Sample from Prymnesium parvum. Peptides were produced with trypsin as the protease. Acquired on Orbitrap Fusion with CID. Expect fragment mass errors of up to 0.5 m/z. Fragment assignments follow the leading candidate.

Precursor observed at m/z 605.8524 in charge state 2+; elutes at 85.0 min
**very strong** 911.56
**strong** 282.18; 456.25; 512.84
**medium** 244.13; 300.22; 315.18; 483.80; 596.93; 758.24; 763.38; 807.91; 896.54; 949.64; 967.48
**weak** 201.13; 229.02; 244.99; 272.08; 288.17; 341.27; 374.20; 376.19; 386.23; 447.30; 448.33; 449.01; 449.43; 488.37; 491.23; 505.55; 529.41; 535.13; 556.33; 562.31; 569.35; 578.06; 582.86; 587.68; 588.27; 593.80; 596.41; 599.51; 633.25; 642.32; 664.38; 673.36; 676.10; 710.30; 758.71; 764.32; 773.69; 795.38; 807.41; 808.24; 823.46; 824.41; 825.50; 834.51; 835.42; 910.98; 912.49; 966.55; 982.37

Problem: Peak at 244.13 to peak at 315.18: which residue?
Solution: The peaks are 71.05 apart, matching alanine (A) with residue mass 71.04.

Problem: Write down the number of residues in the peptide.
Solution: Number of residues: 12.

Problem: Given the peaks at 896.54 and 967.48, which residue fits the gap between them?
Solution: Gap of 70.94 observed, consistent with residue mass 71.04 for alanine (A).

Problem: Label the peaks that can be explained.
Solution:
244.13,y2
282.18,b3-H2O
300.22,b3
315.18,y3
456.25,y9(2+)
512.84,y10(2+)
529.41,y5
569.35,b6
596.93,precursor-H2O(2+)
664.38,b7-H2O
896.54,b9
911.56,y9
912.49,y9 M+1
967.48,b10

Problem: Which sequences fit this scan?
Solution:
- VSLPGDLTLAPK 0.99

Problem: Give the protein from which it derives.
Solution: C2 domain-containing protein (AB1Y20_014132, A0AB34IHM8), residues 560 to 571.

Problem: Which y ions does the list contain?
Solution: y2, y3, y5, y9 and y10.